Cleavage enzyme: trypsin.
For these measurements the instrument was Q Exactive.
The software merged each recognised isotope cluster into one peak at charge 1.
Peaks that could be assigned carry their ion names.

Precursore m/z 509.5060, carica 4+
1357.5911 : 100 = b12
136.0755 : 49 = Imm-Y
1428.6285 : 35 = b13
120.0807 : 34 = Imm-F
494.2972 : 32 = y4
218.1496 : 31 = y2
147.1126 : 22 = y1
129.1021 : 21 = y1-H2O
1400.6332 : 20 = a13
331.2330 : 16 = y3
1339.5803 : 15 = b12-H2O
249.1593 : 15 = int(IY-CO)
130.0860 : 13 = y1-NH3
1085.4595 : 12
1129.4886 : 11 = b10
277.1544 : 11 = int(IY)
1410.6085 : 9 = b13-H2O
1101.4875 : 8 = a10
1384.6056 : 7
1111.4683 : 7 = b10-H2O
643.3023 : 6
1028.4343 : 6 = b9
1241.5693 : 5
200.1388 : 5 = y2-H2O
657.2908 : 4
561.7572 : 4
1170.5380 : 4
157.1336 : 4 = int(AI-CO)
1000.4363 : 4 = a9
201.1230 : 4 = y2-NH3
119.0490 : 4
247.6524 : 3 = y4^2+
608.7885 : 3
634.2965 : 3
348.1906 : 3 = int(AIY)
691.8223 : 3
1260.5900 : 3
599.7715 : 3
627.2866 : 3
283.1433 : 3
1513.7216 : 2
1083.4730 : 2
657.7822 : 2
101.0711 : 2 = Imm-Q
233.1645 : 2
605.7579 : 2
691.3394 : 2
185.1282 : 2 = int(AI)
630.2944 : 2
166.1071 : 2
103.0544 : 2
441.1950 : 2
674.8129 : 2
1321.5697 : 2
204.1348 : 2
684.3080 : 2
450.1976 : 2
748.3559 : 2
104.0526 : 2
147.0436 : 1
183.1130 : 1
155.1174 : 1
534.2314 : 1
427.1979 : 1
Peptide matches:
- FNQIGTLSETLDAIYLAK with a calcium ion in place of two protons (+37.947 Da) (unlocalised) (possible)